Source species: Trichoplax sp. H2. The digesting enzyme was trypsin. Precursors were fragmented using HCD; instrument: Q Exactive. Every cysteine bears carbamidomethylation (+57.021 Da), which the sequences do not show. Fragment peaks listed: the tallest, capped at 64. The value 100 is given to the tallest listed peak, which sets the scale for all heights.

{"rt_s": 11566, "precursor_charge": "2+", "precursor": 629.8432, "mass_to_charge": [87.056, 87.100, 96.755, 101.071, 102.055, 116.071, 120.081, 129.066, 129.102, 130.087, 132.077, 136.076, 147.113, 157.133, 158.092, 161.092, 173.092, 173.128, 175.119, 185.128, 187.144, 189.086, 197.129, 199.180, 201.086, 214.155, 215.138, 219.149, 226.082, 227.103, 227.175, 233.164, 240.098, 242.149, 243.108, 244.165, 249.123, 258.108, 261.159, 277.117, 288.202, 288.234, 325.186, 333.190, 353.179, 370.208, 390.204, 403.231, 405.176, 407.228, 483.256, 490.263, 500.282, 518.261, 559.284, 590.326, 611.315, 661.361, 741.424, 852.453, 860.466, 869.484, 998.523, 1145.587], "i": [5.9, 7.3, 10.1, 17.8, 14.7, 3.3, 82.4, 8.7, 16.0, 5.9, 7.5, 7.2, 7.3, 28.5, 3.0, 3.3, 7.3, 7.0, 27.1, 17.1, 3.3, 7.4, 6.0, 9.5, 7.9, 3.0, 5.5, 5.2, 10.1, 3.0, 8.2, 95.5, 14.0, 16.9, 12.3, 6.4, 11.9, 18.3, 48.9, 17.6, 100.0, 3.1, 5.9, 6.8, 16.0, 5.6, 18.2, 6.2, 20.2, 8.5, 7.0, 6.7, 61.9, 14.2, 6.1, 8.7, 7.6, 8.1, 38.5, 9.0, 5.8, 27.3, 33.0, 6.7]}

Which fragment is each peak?
y1 at 175.119 | y2 at 288.202 | y3 at 403.231 | y4 at 500.282 | y6 at 741.424 | y7 at 869.484 | y8 at 998.523 | y9 at 1145.587 | b2 at 261.159 | b3 at 390.204 | b4 at 518.261 | y1-NH3 at 158.092 | y4-NH3 at 483.256 | y5-NH3 at 611.315 | y7-NH3 at 852.453 | a2 at 233.164 | a4 at 490.263 | int. QI-CO at 214.155 | int. EQ-H2O at 240.098 | int. QI at 242.149 | int. FE-CO at 249.123 | int. EQ at 258.108 | int. FE at 277.117 | int. QIQ at 370.208 | int. FEQ at 405.176 | imm. Q at 101.071 | imm. E at 102.055 | imm. F at 120.081

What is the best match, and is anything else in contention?
1. IFEQIQPDLR: 99%

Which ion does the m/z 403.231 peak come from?
m/z 403.231: y3, the last 3 residues (DLR), charge 1+.

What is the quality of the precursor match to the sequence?
Theory gives m/z 629.8431; the error is then +0.1 ppm.

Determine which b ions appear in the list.
b2, b3 and b4.

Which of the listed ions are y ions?
y1, y2, y3, y4, y6, y7, y8 and y9.